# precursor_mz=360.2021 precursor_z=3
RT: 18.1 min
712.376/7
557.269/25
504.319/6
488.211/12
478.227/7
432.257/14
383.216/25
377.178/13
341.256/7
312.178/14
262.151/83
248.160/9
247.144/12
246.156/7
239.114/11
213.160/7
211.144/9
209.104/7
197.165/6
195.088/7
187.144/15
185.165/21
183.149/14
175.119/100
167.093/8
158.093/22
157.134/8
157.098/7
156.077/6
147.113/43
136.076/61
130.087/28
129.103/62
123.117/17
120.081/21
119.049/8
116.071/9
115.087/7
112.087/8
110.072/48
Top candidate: KVIYPTDSR 0.99
PTMs: none
Chemical formula: C48H79N13O15
Theoretical neutral mass: 1077.5819 Da
Error: +2.4 ppm
Order not shown by the fragments: K1-I3
Ion assignments:
* 112.087 = immonium R-NH3
* 136.076 = immonium Y
* 158.093 = y(1)-NH3
* 175.119 = y(1)
* 185.165 = internal-VI-CO
* 211.144 = b(2)-NH3
* 213.160 = internal-VI
* 262.151 = y(2)
* 341.256 = b(3)
* 377.178 = y(3)
* 478.227 = y(4)
* 504.319 = b(4)
* 557.269 = y(5)-H2O

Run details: Origin (species): Mus musculus. AT2 cells isolated, proteins extracted by MPLEx, reduced, alkylated, trypsin digested, C18 desalted; nanoLC (70 cm C18) on Q Exactive HF-X, data-dependent HCD, label-free. Sample conditions: strain: C57BL/6J; material: isolated lung alveolar type 2 cells; genotype: wild type (WT/CreERT). Peptides were produced with trypsin as the protease. Which fragmentation method? HCD.